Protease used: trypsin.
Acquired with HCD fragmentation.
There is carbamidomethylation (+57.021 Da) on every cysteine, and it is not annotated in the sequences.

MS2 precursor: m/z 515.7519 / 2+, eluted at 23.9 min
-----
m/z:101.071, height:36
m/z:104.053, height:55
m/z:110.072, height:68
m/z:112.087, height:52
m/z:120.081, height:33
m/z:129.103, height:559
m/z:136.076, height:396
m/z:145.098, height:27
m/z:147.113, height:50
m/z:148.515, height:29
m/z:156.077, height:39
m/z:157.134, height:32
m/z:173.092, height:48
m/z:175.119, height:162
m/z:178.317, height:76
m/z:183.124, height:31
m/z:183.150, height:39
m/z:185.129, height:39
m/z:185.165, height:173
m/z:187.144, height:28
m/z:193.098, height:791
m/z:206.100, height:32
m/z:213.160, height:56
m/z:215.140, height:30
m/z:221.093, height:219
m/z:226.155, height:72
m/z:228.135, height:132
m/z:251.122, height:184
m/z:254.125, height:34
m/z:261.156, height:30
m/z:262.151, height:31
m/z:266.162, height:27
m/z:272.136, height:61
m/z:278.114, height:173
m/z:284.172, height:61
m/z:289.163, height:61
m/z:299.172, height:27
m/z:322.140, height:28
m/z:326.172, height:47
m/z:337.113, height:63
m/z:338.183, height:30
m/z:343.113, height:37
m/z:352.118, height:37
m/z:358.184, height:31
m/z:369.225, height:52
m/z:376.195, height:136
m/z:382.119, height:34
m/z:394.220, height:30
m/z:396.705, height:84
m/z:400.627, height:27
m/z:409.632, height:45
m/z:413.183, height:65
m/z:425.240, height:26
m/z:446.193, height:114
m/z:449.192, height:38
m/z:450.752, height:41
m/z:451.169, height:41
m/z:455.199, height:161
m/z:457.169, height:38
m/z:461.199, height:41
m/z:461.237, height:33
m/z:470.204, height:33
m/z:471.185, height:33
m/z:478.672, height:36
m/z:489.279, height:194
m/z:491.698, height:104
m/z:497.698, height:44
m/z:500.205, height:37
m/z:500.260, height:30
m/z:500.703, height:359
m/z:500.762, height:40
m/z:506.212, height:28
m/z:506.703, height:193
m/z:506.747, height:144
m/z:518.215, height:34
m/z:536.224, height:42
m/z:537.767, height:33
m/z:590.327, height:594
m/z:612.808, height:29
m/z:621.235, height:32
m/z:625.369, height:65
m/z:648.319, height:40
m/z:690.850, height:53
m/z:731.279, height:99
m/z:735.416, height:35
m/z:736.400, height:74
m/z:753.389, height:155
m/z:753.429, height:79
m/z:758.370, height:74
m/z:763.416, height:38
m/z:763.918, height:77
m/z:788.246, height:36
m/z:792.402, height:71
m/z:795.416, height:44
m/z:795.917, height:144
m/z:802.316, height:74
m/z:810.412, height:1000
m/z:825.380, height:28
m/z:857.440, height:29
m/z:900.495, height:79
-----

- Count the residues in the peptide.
  Residues: 9.

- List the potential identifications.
  #1 GYGYTINSR	confident

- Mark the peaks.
  175.12 y1+; 262.15 y2+; 376.20 y3+; 489.28 y4+; 590.33 y5+; 753.39 y6+; 810.41 y7+; 221.09 b2+; 278.11 b3+; 358.18 y3-H2O+; 792.40 y7-H2O+; 396.71 y7-H2O++; 193.10 a2+; 506.75 precursor-H2O++; 187.14 int TI-CO; 215.14 int TI; 228.14 int IN; 322.14 int GYT; 112.09 Imm-R-NH3; 136.08 Imm-Y

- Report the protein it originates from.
  Multiple inositol polyphosphate phosphatase 1 (MINPP1, Q9UNW1), residues 326 to 334.

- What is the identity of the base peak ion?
  The annotation at m/z 810.412 is y7+, which stands for the last 7 residues (GYTINSR), charge 1+.